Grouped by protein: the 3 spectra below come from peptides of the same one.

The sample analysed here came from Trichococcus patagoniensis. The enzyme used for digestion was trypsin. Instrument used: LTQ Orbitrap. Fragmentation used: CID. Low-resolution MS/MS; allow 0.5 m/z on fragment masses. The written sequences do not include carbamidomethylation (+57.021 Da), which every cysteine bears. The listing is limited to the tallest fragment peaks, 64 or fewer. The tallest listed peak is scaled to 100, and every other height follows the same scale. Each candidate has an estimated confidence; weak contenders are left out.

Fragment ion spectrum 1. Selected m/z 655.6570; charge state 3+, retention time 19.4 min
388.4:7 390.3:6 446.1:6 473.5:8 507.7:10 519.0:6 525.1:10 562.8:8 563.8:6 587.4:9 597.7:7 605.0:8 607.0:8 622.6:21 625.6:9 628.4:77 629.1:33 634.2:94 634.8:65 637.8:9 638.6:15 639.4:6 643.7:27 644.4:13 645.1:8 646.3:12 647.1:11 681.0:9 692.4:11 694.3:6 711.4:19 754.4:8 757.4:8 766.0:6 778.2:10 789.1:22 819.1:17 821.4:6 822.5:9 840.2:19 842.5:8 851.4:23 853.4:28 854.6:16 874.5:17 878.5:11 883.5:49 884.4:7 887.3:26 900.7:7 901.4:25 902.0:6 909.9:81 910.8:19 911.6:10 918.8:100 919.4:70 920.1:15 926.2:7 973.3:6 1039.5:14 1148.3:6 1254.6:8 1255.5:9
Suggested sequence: KAEEFSSM[Oxidation]QAEWHKLK
Estimated confidence: 99%
Matched peaks:
388.4 7 y3
390.3 6 unknown
446.1 6 unknown
473.5 8 unknown
507.7 10 unknown
519.0 6 unknown
525.1 10 y4
562.8 8 unknown
563.8 6 unknown
587.4 9 unknown
597.7 7 unknown
605.0 8 unknown
607.0 8 unknown
622.6 21 unknown
625.6 9 unknown
628.4 77 unknown
629.1 33 unknown
634.2 94 unknown
634.8 65 unknown
637.8 9 y10^2
638.6 15 unknown
639.4 6 unknown
643.7 27 unknown
644.4 13 unknown
645.1 8 unknown
646.3 12 unknown
647.1 11 unknown
681.0 9 y11^2
692.4 11 b6
694.3 6 y5-NH3
711.4 19 y5
754.4 8 y12^2
757.4 8 unknown
766.0 6 unknown
778.2 10 unknown
789.1 22 unknown
819.1 17 y13^2
821.4 6 unknown
822.5 9 y6-H2O
840.2 19 y6
842.5 8 unknown
851.4 23 unknown
853.4 28 b14^2
854.6 16 unknown
874.5 17 y14-H2O^2
878.5 11 unknown
883.5 49 y14^2
884.4 7 unknown
887.3 26 unknown
900.7 7 unknown
901.4 25 unknown
902.0 6 unknown
909.9 81 b15^2
910.8 19 unknown
911.6 10 unknown
918.8 100 y15^2
919.4 70 unknown
920.1 15 unknown
926.2 7 b8
973.3 6 unknown
1039.5 14 y8
1148.3 6 unknown
1254.6 8 b11
1255.5 9 unknown

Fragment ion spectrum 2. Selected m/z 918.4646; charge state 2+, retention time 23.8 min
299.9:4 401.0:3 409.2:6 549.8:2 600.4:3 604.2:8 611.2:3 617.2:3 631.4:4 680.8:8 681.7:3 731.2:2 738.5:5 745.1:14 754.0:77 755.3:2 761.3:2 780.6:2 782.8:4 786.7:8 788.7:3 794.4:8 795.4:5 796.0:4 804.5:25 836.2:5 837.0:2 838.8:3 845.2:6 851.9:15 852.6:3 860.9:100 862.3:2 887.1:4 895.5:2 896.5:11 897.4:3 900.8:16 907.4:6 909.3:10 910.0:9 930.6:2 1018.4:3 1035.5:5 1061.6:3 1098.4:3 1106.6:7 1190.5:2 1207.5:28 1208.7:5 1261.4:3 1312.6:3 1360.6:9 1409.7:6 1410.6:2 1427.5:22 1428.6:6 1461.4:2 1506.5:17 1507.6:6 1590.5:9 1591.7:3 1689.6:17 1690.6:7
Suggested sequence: DLTPSDTAQLNRDYVK
Estimated confidence: 99%
Matched peaks:
299.9 4 unknown
401.0 3 unknown
409.2 6 unknown
549.8 2 unknown
600.4 3 unknown
604.2 8 y10^2
611.2 3 b6-H2O
617.2 3 unknown
631.4 4 unknown
680.8 8 unknown
681.7 3 unknown
731.2 2 unknown
738.5 5 unknown
745.1 14 unknown
754.0 77 y13^2
755.3 2 unknown
761.3 2 unknown
780.6 2 unknown
782.8 4 unknown
786.7 8 b14-H2O^2
788.7 3 unknown
794.4 8 y6
795.4 5 unknown
796.0 4 unknown
804.5 25 y14^2
836.2 5 unknown
837.0 2 unknown
838.8 3 unknown
845.2 6 unknown
851.9 15 y15-H2O^2
852.6 3 unknown
860.9 100 y15^2
862.3 2 unknown
887.1 4 unknown
895.5 2 unknown
896.5 11 unknown
897.4 3 unknown
900.8 16 unknown
907.4 6 y7
909.3 10 parent-H2O^2
910.0 9 unknown
930.6 2 unknown
1018.4 3 y8-NH3
1035.5 5 y8
1061.6 3 unknown
1098.4 3 unknown
1106.6 7 y9
1190.5 2 y10-NH3
1207.5 28 y10
1208.7 5 y10 isotope
1261.4 3 unknown
1312.6 3 b12
1360.6 9 unknown
1409.7 6 unknown
1410.6 2 unknown
1427.5 22 b13
1428.6 6 b13 isotope
1461.4 2 unknown
1506.5 17 y13
1507.6 6 y13 isotope
1590.5 9 b14
1591.7 3 unknown
1689.6 17 b15
1690.6 7 b15 isotope

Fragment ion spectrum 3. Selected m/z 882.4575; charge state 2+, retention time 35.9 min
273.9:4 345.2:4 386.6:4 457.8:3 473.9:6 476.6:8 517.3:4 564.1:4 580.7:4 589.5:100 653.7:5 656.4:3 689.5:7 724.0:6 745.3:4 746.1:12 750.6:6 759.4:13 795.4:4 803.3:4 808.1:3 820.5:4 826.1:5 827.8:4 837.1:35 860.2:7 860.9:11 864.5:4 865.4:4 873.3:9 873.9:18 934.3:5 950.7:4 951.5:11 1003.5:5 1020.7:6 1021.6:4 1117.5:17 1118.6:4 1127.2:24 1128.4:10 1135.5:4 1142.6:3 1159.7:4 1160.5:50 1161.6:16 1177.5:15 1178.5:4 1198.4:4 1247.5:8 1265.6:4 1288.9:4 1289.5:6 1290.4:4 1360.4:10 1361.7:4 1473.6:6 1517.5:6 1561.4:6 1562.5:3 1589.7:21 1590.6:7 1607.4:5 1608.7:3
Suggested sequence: ICLAEPEMFRTQLR
Estimated confidence: 99%
Matched peaks:
273.9 4 b2
345.2 4 unknown
386.6 4 unknown
457.8 3 unknown
473.9 6 unknown
476.6 8 unknown
517.3 4 y4
564.1 4 unknown
580.7 4 unknown
589.5 100 y9^2
653.7 5 unknown
656.4 3 unknown
689.5 7 y11^2
724.0 6 unknown
745.3 4 unknown
746.1 12 y12^2
750.6 6 unknown
759.4 13 unknown
795.4 4 unknown
803.3 4 y6-NH3
808.1 3 unknown
820.5 4 y6
826.1 5 y13^2
827.8 4 unknown
837.1 35 unknown
860.2 7 unknown
860.9 11 unknown
864.5 4 unknown
865.4 4 unknown
873.3 9 parent-H2O^2
873.9 18 unknown
934.3 5 unknown
950.7 4 unknown
951.5 11 y7
1003.5 5 unknown
1020.7 6 unknown
1021.6 4 unknown
1117.5 17 unknown
1118.6 4 unknown
1127.2 24 unknown
1128.4 10 unknown
1135.5 4 unknown
1142.6 3 unknown
1159.7 4 y9-H2O
1160.5 50 y9-NH3
1161.6 16 y9-NH3 isotope
1177.5 15 y9
1178.5 4 y9 isotope
1198.4 4 unknown
1247.5 8 b10
1265.6 4 unknown
1288.9 4 unknown
1289.5 6 y10-NH3
1290.4 4 y10-NH3 isotope
1360.4 10 y11-NH3
1361.7 4 unknown
1473.6 6 unknown
1517.5 6 unknown
1561.4 6 unknown
1562.5 3 unknown
1589.7 21 b13
1590.6 7 b13 isotope
1607.4 5 unknown
1608.7 3 unknown

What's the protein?
Phosphoenolpyruvate-protein phosphotransferase (C8U37_10192, A0A2T5IR09).

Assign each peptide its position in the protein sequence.
DLTPSDTAQLNRDYVK (164-179), KAEEFSSMQAEWHKLK (244-259), ICLAEPEMFRTQLR (364-377).

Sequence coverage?
46 out of 577 residues (8%).